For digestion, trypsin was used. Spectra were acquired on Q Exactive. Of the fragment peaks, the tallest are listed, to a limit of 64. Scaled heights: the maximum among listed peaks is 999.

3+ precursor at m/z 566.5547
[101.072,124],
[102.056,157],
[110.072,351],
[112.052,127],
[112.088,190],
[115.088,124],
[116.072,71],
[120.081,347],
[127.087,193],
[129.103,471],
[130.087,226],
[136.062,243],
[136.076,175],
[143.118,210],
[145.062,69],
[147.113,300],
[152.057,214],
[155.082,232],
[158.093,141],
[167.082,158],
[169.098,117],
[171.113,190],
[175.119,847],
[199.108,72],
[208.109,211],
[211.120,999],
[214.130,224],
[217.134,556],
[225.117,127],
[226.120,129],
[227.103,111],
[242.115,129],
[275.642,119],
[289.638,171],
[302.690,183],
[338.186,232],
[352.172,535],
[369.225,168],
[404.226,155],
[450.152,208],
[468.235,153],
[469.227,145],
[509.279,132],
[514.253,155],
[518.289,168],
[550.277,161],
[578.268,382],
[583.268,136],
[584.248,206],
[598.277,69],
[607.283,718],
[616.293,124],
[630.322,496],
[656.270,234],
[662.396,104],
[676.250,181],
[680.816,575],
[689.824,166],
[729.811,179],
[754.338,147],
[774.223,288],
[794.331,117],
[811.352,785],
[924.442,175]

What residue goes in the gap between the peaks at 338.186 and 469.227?
Peak-to-peak difference 131.041; matches methionine (M), residue mass 131.040.

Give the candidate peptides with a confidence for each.
RGS[Phospho]S[Phospho]PELGGNNMYR, 99%

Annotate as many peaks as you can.
102.056 → Imm-E
112.088 → Imm-R-NH3
136.076 → Imm-Y
158.093 → y1-NH3
175.119 → y1
214.130 → b2
338.186 → y2
450.152 → b4-H3PO4
469.227 → y3
583.268 → y4
676.250 → b6-H3PO4
754.338 → y6
774.223 → b6
794.331 → y7-NH3
811.352 → y7
924.442 → y8

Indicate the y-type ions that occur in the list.
y1, y2, y3, y4, y6, y7 and y8.

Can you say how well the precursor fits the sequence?
With a calculated m/z of 566.5549, the error comes to -0.4 ppm.

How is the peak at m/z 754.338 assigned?
m/z 754.338 corresponds to y6, i.e. the last 6 residues (GNNMYR), charge 1+.